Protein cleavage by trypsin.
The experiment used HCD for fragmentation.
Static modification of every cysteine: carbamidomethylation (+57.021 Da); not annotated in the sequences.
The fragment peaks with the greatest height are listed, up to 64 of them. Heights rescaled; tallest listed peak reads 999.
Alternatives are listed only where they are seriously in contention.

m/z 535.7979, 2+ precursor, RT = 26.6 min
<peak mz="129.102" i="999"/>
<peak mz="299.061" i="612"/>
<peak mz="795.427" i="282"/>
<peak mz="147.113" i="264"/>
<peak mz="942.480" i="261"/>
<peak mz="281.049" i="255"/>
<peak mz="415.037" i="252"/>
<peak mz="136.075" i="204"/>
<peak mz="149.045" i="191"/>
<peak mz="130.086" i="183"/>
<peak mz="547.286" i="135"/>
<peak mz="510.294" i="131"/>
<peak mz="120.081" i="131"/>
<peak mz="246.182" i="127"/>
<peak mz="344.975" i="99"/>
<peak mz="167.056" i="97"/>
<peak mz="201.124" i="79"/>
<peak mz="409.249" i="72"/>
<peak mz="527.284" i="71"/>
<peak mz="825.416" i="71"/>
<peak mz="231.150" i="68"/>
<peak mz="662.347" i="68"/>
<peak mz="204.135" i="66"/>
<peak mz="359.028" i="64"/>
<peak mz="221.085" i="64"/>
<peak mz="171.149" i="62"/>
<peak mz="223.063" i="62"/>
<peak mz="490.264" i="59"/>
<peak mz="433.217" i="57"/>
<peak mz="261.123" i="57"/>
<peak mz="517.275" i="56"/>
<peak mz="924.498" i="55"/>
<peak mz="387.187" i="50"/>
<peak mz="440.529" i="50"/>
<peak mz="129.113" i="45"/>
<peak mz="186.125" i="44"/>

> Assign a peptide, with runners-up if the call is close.
KFGIDTYVK - 0.99

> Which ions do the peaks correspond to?
y1-H2O 129.102
y7 795.427
y1 147.113
Imm-Y 136.075
y1-NH3 130.086
y4 510.294
Imm-F 120.081
y2 246.182
y3 409.249
p-NH3²⁺ 527.284
b7 825.416
b6 662.347
internal GIDT 387.187

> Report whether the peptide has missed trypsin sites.
Cleavage did not occur after K1; the total is 1.

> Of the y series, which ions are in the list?
y1, y2, y3, y4 and y7.

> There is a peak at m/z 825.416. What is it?
Ion: b7. m/z: 825.416. Corresponds to the first 7 residues (KFGIDTY), charge 1+.

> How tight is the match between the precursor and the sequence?
A theoretical m/z of 535.7977 puts the error at +0.4 ppm.